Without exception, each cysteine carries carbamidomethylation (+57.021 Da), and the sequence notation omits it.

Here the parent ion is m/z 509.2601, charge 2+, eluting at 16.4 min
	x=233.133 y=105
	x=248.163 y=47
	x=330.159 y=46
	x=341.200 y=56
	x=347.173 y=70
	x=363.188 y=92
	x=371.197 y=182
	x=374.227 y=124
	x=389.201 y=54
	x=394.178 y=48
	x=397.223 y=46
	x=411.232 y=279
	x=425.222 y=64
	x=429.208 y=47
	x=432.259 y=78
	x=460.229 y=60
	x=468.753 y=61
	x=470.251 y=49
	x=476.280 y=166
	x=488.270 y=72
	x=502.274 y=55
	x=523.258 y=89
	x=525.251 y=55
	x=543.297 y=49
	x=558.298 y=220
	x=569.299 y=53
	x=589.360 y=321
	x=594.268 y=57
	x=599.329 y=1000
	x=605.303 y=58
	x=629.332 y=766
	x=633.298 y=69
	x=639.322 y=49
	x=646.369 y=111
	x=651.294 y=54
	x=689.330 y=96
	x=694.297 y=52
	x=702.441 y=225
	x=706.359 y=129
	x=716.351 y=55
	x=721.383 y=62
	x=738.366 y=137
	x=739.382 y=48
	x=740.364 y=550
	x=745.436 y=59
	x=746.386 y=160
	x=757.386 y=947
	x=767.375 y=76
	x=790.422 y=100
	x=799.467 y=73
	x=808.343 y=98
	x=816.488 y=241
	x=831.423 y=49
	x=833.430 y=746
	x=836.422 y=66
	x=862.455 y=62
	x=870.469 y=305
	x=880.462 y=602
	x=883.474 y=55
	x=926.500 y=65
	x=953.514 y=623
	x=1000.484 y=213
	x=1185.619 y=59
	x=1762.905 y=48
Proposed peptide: M(+15.99)LQAFYTK, probability 99%
Modified residues: oxidation on M1
Elemental formula: C47H72N10O13S
Intensity explained: 33%
Bond coverage: 6 of 7
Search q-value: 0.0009
Source protein: ADP-ribosylation factor protein 8 (AM587_10013120, W2IPI8)
Protein's organism: Phytophthora nicotianae
Precursor neutral mass: 1016.506 Da
Residues whose order the peaks leave open: T7-K8
Explained peaks: y2 = 248.16 | y3 = 411.23 | y4 = 558.30 | y5 = 629.33 | y6 = 757.39 | y7 = 870.47 | b4 = 460.23 | y6-H2O = 739.38 | y6-NH3 = 740.36 | b5-CH4SO = 543.30 | b6-CH4SO = 706.36 | a2 = 233.13 | int. QAF = 347.17

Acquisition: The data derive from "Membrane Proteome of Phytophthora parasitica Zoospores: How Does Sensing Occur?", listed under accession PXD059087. This one is from Phytophthora nicotianae. Sample details: material: zoospore flagella membrane fraction; time: zoospore stage; medium: V8 liquid medium, then 2% water agar for 7 days, zoospores released in water; extract: membrane-enriched (Mem-PER), SDS-PAGE gel band in-gel tryptic digest. Digest: trypsin. The spectra were recorded on timsTOF Pro.